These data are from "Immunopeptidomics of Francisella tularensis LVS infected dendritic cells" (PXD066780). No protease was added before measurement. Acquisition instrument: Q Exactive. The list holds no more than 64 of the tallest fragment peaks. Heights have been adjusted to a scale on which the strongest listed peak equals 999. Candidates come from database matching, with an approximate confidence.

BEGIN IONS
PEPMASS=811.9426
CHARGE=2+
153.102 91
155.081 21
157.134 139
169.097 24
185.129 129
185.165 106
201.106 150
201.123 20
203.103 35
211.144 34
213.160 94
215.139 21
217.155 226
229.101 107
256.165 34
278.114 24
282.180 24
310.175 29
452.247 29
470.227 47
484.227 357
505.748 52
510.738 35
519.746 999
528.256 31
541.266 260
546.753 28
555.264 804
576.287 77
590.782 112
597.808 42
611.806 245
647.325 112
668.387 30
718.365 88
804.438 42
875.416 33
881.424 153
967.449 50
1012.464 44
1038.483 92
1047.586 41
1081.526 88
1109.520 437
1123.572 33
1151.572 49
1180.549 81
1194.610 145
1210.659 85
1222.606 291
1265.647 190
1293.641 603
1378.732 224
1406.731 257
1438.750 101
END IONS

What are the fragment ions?
y2 +VV at 217.155 | y10 at 1047.586 | y11 +Y at 1210.659 | y13 +PM at 1438.750 | b2 +LA at 185.129 | b3 +P at 282.180 | b5 +MY at 576.287 | b10 at 1151.572 | b11 +A at 1222.606 | b11++ at 611.806 | b12 +A at 1293.641 | b12++ at 647.325 | b13 +I at 1406.731 | a2 at 157.134 | a10 at 1123.572 | a11 at 1194.610 | a12 at 1265.647 | a13 at 1378.732 | internal AAI at 256.165

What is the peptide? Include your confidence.
1. LAPMYYRGAQAAIVV 99%

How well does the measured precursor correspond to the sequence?
Calculated m/z: 811.9398; error: +3.5 ppm.